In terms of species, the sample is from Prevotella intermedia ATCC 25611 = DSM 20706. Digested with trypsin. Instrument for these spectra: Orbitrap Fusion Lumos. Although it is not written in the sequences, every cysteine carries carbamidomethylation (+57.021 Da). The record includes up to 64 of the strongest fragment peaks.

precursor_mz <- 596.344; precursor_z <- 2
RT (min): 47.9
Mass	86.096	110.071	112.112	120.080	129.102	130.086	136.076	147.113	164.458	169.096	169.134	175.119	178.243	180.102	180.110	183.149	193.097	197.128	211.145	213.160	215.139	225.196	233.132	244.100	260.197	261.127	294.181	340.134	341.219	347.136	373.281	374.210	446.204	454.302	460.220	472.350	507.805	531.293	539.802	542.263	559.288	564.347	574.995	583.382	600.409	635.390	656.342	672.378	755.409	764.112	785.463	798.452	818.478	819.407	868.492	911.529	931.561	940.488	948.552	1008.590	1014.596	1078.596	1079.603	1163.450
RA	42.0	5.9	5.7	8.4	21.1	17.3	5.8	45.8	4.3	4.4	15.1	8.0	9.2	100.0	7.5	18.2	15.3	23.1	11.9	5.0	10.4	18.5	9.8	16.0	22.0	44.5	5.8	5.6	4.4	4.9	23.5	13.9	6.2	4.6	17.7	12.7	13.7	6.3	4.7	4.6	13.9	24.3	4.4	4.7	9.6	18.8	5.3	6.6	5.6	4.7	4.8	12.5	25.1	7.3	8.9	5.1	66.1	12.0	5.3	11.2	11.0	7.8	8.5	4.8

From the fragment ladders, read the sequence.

The precursor ion at m/z 596.344 carries charge 2+, so its neutral mass is 1190.673 Da.

y ladder from the C-terminus, baseline water + proton = 19.018:
y1 147.113: +128.095 = K
y2 260.197: +113.084 = L/I
y3 373.281: +113.084 = L/I
y4 472.350: +99.069 = V
y5 600.409: +128.059 = Q
y(n) 818.478: +218.069 = perhaps A + M(+15.99), or M + S (order unknown)
y(n) 931.561: +113.083 = L/I
y(n) 1078.596: +147.035 = M(+15.99)
Last y ion to MH+: 113.08 = L/I

In the b series, reading runs from the N-terminus and begins at a proton (1.007):
b2 261.127: +260.120 = perhaps L/I + M(+15.99), or P + Y (order unknown)
b3 374.210: +113.083 = L/I
b(n) 819.407: +445.197 = a gap, not read here
(MH+ - H2O) less the final b ion: 354.26 = a gap, not read here

Result: LM[+15.9949]L{218.069}QVLLK, incomplete where a mass is shown. Leu and Ile weigh the same, so both are written L.

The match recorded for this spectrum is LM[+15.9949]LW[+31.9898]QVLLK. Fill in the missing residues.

- W[+31.9898]: calculated 218.069, observed 218.069
Its calculated mass is 1190.673 Da, and the precursor gives 1190.673.

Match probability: 90%
Matched peaks: 931.561 -> y7 | 147.113 -> y1 | 261.127 -> b2 | 86.096 -> imm(L/I) | 818.478 -> y6 | 564.347 -> parent-CH4SO²⁺ | 373.281 -> y3 | 197.128 -> b2-CH4SO | 260.197 -> y2 | 129.102 -> y1-H2O | 460.220 -> int(LW[+31.9898]Q) | 130.086 -> y1-NH3 | 374.210 -> b3 | 559.288 -> int(LW[+31.9898]QV) | 507.805 -> y8-CH4SO²⁺ | 472.350 -> y4 | 1014.596 -> y8-CH4SO | 233.132 -> a2 | 600.409 -> y5 | 868.492 -> b7-CH4SO | 1079.603 -> y8+i | 1078.596 -> y8 | 819.407 -> b6 | 531.293 -> y8-NH3²⁺ | 446.204 -> int(W[+31.9898]QV) | 755.409 -> b6-CH4SO | 656.342 -> b5-CH4SO | 583.382 -> y5-NH3 | 539.802 -> y8²⁺ | 454.302 -> int(QVLL) | 341.219 -> int(QVL)